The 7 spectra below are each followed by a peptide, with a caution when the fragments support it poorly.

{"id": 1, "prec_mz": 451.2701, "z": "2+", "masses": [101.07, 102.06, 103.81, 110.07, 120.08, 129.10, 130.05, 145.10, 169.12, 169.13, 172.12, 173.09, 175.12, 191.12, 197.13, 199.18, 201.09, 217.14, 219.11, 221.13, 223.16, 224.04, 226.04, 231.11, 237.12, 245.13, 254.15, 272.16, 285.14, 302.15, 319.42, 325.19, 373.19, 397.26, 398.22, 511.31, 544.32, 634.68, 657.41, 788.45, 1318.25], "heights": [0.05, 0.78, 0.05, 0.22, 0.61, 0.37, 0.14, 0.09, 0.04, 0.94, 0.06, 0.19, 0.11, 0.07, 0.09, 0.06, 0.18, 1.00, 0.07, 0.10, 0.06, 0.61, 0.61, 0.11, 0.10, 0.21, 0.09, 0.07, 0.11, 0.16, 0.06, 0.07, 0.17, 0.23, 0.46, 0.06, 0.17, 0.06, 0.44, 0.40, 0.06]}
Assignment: IMIFHIK (75%) / anything else (25%)
Labelled peaks:
* 397.26 = y3
* 544.32 = y4
* 657.41 = y5
* 788.45 = y6
* 245.13 = b2
* 129.10 = y1-H2O
* 217.14 = a2
* 398.22 = internal IFH
* 110.07 = immonium H
* 120.08 = immonium F

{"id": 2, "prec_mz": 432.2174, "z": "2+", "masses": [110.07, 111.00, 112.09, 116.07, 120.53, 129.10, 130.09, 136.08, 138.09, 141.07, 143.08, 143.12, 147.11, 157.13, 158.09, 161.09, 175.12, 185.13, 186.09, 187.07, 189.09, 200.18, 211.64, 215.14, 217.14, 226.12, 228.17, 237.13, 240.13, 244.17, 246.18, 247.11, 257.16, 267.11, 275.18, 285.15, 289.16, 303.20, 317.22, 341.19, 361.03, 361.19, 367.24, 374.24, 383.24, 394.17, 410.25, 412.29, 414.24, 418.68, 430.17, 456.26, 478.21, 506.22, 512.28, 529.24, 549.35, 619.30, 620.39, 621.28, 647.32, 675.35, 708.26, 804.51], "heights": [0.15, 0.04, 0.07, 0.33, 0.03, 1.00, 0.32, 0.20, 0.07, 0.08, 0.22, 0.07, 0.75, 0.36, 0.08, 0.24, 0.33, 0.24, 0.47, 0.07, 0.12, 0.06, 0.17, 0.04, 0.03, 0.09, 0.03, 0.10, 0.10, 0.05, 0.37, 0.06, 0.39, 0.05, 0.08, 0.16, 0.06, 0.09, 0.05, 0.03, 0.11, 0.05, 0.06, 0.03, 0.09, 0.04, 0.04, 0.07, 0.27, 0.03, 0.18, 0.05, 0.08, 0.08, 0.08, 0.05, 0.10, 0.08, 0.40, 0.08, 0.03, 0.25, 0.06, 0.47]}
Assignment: STYEHVK (90%)
Error: +2.0 ppm
Cleavages seen: 5 of 6
Labelled peaks:
* 147.11 = y1
* 246.18 = y2
* 383.24 = y3
* 512.28 = y4
* 675.35 = y5
* 189.09 = b2
* 129.10 = y1-H2O
* 130.09 = y1-NH3
* 228.17 = y2-H2O
* 161.09 = a2
* 430.17 = internal YEH
* 529.24 = internal YEHV
* 110.07 = immonium H
* 136.08 = immonium Y

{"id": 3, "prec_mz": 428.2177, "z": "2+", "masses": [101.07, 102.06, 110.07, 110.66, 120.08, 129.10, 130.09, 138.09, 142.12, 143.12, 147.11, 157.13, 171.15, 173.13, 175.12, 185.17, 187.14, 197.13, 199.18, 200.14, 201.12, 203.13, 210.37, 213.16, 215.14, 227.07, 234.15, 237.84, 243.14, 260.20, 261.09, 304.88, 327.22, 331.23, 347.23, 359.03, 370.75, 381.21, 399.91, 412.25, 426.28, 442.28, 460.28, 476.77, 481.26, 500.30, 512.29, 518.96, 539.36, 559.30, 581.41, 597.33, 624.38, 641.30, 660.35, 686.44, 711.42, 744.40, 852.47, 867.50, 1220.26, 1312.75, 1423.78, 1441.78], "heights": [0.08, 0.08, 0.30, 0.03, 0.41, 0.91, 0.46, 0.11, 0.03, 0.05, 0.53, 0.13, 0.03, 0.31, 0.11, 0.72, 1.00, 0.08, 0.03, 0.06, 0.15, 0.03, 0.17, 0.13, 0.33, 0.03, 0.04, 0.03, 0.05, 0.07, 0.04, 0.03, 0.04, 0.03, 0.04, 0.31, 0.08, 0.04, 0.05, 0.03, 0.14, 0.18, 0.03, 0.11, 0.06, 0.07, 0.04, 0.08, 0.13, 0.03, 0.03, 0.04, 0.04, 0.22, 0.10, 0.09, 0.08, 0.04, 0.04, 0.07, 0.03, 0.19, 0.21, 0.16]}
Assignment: TIMEFSK (30%) / anything else (70%)
Labelled peaks:
* 147.11 = y1
* 234.15 = y2
* 381.21 = y3
* 641.30 = y5
* 215.14 = b2
* 129.10 = y1-H2O
* 130.09 = y1-NH3
* 197.13 = b2-H2O
* 187.14 = a2
* 102.06 = immonium E
* 120.08 = immonium F

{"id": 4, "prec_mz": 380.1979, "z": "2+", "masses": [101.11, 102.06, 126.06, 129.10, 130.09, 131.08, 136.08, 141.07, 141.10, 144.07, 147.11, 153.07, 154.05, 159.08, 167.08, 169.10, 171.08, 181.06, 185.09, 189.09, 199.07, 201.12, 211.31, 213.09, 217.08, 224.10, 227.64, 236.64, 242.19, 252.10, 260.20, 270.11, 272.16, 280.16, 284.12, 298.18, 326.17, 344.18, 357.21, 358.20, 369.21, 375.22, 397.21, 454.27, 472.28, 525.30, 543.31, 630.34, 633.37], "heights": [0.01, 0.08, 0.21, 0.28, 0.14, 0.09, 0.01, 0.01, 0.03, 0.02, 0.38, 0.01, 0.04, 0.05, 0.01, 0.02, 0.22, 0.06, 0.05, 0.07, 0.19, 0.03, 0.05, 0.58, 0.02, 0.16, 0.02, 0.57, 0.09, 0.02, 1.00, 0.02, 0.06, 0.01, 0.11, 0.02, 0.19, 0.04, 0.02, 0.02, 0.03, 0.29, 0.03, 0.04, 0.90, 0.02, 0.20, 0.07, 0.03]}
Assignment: ESAPDLK (98%)
Error: +0.3 ppm
Cleavages seen: 6 of 6
Labelled peaks:
* 147.11 = y1
* 260.20 = y2
* 375.22 = y3
* 472.28 = y4
* 236.64 = y4^2+
* 543.31 = y5
* 272.16 = y5^2+
* 630.34 = y6
* 217.08 = b2
* 129.10 = y1-H2O
* 130.09 = y1-NH3
* 242.19 = y2-H2O
* 357.21 = y3-H2O
* 358.20 = y3-NH3
* 454.27 = y4-H2O
* 227.64 = y4-H2O^2+
* 525.30 = y5-H2O
* 199.07 = b2-H2O
* 270.11 = b3-H2O
* 102.06 = a1
* 189.09 = a2
* 131.08 = internal SA-CO
* 141.07 = internal SA-H2O
* 141.10 = internal AP-CO
* 159.08 = internal SA
* 169.10 = internal AP
* 185.09 = internal PD-CO
* 213.09 = internal PD
* 284.12 = internal APD
* 326.17 = internal PDL
* 397.21 = internal APDL
* 101.11 = immonium K

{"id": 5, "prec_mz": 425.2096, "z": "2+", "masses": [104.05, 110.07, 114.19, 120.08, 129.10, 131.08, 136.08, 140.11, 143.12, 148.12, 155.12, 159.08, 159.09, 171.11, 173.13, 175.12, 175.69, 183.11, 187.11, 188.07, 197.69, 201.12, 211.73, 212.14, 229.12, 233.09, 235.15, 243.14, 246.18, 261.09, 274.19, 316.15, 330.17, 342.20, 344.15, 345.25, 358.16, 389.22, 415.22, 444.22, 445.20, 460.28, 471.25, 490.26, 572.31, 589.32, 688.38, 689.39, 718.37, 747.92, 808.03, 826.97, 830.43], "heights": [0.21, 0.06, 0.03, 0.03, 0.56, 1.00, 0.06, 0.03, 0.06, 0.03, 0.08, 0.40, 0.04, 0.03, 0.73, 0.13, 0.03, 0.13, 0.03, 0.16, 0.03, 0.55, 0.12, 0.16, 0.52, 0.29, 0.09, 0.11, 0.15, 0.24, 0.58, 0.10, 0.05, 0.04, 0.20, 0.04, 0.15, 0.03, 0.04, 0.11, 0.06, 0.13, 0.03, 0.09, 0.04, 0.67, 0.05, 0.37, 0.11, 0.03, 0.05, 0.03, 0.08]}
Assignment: MEVTDVR (95%)
Error: -1.8 ppm
Cleavages seen: 6 of 6
Labelled peaks:
* 175.12 = y1
* 274.19 = y2
* 389.22 = y3
* 490.26 = y4
* 718.37 = y6
* 261.09 = b2
* 233.09 = a2
* 316.15 = internal VTD
* 415.22 = internal VTDV
* 445.20 = internal EVTD
* 104.05 = immonium M

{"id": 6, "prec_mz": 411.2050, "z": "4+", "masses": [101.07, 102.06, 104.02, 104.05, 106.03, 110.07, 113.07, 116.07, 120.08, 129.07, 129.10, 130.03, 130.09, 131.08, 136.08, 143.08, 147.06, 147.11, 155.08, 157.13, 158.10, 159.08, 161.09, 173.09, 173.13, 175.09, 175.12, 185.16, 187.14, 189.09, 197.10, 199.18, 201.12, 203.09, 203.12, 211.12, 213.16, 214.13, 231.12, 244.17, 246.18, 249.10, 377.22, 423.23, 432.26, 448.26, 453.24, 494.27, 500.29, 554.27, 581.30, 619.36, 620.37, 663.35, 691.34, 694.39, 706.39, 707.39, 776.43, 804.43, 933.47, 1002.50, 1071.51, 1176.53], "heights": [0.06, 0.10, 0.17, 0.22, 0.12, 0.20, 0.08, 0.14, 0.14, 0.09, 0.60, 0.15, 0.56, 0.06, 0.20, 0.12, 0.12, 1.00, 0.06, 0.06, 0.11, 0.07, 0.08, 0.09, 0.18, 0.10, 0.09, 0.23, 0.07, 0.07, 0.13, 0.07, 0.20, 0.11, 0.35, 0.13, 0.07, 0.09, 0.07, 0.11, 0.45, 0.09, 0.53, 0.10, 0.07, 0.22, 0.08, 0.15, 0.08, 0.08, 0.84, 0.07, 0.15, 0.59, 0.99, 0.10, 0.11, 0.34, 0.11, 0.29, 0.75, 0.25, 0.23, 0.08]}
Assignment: GRPGWHIEC[+71.0371]SAMVK (90%)
Labelled peaks:
* 147.11 = y1
* 246.18 = y2
* 377.22 = y3
* 448.26 = y4
* 214.13 = b2
* 691.34 = b6
* 231.12 = b6^3+
* 804.43 = b7
* 933.47 = b8
* 129.10 = y1-H2O
* 130.09 = y1-NH3
* 1071.51 = y9-NH3
* 197.10 = b2-NH3
* 1176.53 = b10-H2O
* 663.35 = a6
* 776.43 = a7
* 131.08 = internal SA-CO
* 155.08 = internal PG
* 159.08 = internal SA
* 175.09 = internal AM-CO
* 203.09 = internal AM
* 102.06 = immonium E
* 104.05 = immonium M
* 110.07 = immonium H

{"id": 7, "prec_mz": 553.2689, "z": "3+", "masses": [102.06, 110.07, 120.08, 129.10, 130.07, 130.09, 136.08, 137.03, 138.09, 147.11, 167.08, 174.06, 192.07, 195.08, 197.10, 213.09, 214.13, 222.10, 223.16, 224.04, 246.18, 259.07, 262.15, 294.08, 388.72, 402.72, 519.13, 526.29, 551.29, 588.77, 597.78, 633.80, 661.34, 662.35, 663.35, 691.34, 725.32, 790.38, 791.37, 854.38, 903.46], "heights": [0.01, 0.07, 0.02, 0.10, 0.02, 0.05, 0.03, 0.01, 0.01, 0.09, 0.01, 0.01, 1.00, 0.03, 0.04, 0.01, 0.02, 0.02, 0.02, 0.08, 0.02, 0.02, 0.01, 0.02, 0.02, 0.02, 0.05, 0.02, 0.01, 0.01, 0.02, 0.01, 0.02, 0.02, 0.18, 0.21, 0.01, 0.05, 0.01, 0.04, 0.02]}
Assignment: GRPGWHIEC[+71.0371]SAM[+15.9949]VK (90%)
Labelled peaks:
* 147.11 = y1
* 246.18 = y2
* 551.29 = y5
* 854.38 = y7
* 214.13 = b2
* 691.34 = b6
* 402.72 = b7^2+
* 597.78 = b10^2+
* 129.10 = y1-H2O
* 130.09 = y1-NH3
* 661.34 = y6-CH4SO
* 790.38 = y7-CH4SO
* 903.46 = y8-CH4SO
* 197.10 = b2-NH3
* 588.77 = b10-H2O^2+
* 663.35 = a6
* 102.06 = immonium E
* 110.07 = immonium H

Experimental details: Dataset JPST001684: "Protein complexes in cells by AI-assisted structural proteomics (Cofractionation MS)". Derived from Bacillus subtilis subsp. subtilis str. 168. enzyme=trypsin. Data were collected on Q Exactive.